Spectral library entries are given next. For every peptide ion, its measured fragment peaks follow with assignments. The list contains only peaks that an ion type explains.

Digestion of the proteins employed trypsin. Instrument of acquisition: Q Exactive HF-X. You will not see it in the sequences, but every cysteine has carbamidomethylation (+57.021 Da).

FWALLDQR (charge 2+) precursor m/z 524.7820
112.087; 2 = immonium R-NH3 | 120.080; 71 = immonium F | 157.133; 2 = internal-AL-CO
158.093; 3 = y1-NH3 | 159.091; 20 = immonium W | 175.118; 16 = y1
185.127; 6 = internal-AL | 230.127; 3 = internal-WA-CO | 244.090; 4 = internal-DQ
258.122; 5 = internal-WA | 285.166; 3 = y2-H2O | 286.150; 8 = y2-NH3
303.176; 87 = y2 | 306.159; 48 = a2 | 334.154; 29 = b2
401.177; 4 = y3-NH3 | 405.192; 10 = b3 | 418.201; 7 = y3
531.285; 19 = y4 | 644.369; 28 = y5 | 715.407; 100 = y6
901.482; 8 = y7
How sure: 99%

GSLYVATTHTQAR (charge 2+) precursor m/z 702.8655
110.071; 9 = immonium H | 136.075; 49 = immonium Y | 158.091; 6 = y1-NH3
175.118; 39 = y1 | 235.142; 9 = internal-YV-CO | 240.133; 62 = b3-H2O
258.144; 23 = b3 | 263.137; 6 = internal-YV | 393.212; 21 = a4
421.209; 17 = b4 | 443.224; 7 = y8++ | 457.244; 7 = y4-H2O
475.257; 18 = y4 | 492.758; 14 = y9++ | 565.284; 7 = y10-H2O++
574.294; 10 = y10++ | 612.316; 23 = y5 | 713.363; 26 = y6
814.412; 53 = y7 | 868.424; 12 = y8-NH3 | 885.451; 100 = y8
984.513; 47 = y9 | 1147.572; 21 = y10
How sure: 99%

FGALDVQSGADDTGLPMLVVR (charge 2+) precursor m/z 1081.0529
101.071; 8 = immonium Q | 120.081; 12 = immonium F | 175.119; 21 = y1
205.097; 33 = b2 | 228.134; 10 = internal-VQ | 242.148; 9 = internal-GAL
244.092; 7 = internal-GAD | 274.187; 18 = y2 | 276.133; 63 = b3
300.155; 14 = internal-ALD | 343.160; 14 = internal-DVQ | 357.176; 21 = internal-GALD
373.253; 16 = y3 | 456.244; 10 = internal-LDVQ | 486.233; 25 = b5-H2O
486.337; 6 = y4 | 504.241; 44 = b5 | 575.319; 10 = a6
603.308; 11 = b6 | 714.430; 100 = y6 | 731.373; 10 = b7
884.526; 21 = y8 | 985.589; 40 = y9 | 1100.599; 30 = y10
1215.627; 27 = y11 | 1286.667; 11 = y12 | 1343.697; 46 = y13
1430.733; 77 = y14 | 1540.750; 12 = y15-H2O | 1541.750; 29 = y15-NH3
1558.791; 28 = y15 | 1657.828; 12 = y16 | 1772.865; 11 = y17
How sure: 99%